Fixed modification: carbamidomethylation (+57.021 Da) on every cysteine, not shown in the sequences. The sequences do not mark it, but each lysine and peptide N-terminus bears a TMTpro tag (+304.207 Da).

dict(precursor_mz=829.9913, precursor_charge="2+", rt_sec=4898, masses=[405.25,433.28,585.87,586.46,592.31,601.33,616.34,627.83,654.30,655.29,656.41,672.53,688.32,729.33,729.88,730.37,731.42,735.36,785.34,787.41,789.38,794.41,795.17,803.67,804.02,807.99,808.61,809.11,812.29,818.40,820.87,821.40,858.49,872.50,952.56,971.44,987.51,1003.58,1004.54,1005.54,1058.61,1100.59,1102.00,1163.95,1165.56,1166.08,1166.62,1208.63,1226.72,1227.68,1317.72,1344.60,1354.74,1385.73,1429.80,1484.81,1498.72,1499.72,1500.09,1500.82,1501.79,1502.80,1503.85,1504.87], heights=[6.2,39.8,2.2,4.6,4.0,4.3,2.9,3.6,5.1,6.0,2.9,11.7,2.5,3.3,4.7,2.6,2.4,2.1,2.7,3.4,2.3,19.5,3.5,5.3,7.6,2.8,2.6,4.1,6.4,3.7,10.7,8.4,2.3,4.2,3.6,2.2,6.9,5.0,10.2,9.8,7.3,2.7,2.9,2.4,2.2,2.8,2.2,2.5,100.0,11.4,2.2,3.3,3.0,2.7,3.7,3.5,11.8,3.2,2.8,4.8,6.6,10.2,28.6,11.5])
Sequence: QPASVAELTAIVR (99%)
Modified residues: only the fixed ones
Precursor mass error: -0.4 ppm
Bonds covered: 9 of 12
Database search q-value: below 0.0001
Species: Streptomyces formicae
Neutral mass: 1657.968 Da
Ions assigned: 405.25: a1, 433.28: b1, 601.33: b3, 672.53: y6, 688.32: b4, 787.41: b5, 820.87: precursor-H2O++, 858.49: b6, 872.50: y8, 987.51: b7, 1058.61: y10, 1100.59: b8, 1208.63: y12-H2O, 1226.72: y12, 1227.68: y12 isotope, 1385.73: b11, 1484.81: b12

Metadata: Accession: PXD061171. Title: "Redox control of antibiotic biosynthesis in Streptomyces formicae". The sample is from Streptomyces formicae. The sample: material: whole-cell biomass; medium: SFM agar; time: 5 days growth. The protease here was trypsin. Fragment spectra were generated by CID and measured on Orbitrap Eclipse. Expect fragment mass errors of up to 0.5 m/z.